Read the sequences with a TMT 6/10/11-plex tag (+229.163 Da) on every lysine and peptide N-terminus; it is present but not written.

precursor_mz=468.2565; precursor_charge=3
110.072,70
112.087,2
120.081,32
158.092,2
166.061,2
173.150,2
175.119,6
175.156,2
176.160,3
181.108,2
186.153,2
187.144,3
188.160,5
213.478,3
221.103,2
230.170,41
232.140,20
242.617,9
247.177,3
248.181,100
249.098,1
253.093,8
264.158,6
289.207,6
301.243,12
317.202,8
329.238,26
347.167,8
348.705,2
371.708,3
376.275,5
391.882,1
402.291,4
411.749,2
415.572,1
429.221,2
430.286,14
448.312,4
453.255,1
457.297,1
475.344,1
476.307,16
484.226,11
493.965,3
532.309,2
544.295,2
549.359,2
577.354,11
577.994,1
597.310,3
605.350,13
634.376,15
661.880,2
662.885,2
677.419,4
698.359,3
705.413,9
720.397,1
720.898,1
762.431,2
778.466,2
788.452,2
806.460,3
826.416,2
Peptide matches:
1. SLFGATIHDGR (0.99)
PTMs: only the fixed ones; Calculated monoisotopic mass: 1401.7568 Da; Mass error: -6.5 ppm; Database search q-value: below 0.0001; Protein: Kelch like family member 40 (KLHL40, A0A9L0R737); Residues: 536-546; Protein's organism: Equus caballus; Precursor neutral mass: 1401.748 Da
Annotation: y1 175.119, y2 232.140, y3 347.167, y4 484.226, y4++ 242.617, y5 597.310, y6 698.359, y8 826.416, b1 317.202, b2 430.286, b3 577.354, b4 634.376, b5 705.413, b6 806.460, y1-NH3 158.092, b6-H2O 788.452, a1 289.207, a2 402.291, a3 549.359, a5 677.419, a6 778.466, int. HD 253.093, imm. H 110.072, imm. R-NH3 112.087, imm. F 120.081, tag ion 230.170

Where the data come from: The biological material was derived from Equus caballus. The study asks which molecular changes drive myofibrillar myopathy (MFM) in Warmblood horses. Gluteus medius biopsies from 5 MFM and 4 control Warmblood horses were profiled by TMT10 quantitative proteomics alongside a separate mRNA-seq dataset. The sample: strain: Warmblood; material: gluteus medius muscle; mixed groups: myofibrillar myopathy and control horses in one TMT10 set; extract: RIPA buffer protein extract, tryptic peptides. The digestion used trypsin. Acquired on Q Exactive HF.